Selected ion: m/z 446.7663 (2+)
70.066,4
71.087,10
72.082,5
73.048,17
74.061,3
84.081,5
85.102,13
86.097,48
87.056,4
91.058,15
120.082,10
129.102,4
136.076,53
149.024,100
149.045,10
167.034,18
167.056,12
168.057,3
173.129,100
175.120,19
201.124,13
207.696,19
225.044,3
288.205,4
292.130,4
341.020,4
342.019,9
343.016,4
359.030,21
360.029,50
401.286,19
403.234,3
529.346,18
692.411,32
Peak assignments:
- y1, 175.120
- y2, 288.205
- y3, 401.286
- y4, 529.346
- y5, 692.411
- b2, 201.124
- a2, 173.129
- int(YQ), 292.130
- Imm-L/I, 86.097
- Imm-Y, 136.076
What it could be: {"SLYQLIR": 0.99}
Modified residues: none
Theoretical neutral mass: 891.5178 Da
Intensity explained: 47%
Cleavages seen: 5 of 6
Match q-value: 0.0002
Protein match: Unconventional myosin-Vc (MYO5C, Q9NQX4)
Observed mass: 891.518 Da
Order not shown by the fragments: S1-L2

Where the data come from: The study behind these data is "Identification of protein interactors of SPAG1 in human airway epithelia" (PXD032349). Species: Homo sapiens. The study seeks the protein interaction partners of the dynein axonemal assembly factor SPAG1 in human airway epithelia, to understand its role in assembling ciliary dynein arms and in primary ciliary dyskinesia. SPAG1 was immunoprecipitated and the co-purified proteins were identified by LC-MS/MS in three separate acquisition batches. Digest: trypsin. Instrument used: Q Exactive HF. Fragmentation used: HCD.